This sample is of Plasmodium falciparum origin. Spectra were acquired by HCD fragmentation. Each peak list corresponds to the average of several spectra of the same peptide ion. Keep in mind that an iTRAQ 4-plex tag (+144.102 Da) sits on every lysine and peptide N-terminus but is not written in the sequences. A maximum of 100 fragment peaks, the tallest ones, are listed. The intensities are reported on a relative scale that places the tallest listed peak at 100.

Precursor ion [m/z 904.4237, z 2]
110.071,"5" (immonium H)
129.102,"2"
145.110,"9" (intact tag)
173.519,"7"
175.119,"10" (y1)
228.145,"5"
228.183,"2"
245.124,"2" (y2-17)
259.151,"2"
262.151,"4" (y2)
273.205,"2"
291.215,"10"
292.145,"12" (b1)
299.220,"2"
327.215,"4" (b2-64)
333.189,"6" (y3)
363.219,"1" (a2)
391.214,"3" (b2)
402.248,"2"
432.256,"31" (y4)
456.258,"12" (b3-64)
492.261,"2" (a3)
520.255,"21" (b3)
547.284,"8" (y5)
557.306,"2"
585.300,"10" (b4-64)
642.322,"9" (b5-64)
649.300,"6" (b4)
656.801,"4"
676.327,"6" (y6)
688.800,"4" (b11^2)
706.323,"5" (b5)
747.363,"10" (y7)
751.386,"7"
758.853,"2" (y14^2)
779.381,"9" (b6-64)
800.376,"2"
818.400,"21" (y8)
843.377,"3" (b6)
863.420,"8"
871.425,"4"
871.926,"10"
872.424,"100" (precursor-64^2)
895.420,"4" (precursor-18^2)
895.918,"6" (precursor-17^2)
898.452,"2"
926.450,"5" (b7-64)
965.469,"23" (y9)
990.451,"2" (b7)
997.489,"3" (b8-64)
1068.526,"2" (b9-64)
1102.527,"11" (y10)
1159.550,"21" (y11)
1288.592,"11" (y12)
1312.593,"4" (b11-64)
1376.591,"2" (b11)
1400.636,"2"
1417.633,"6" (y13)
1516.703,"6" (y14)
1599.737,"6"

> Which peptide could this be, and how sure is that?
- M(ox)VEEGHFAAEDVASR | 0.99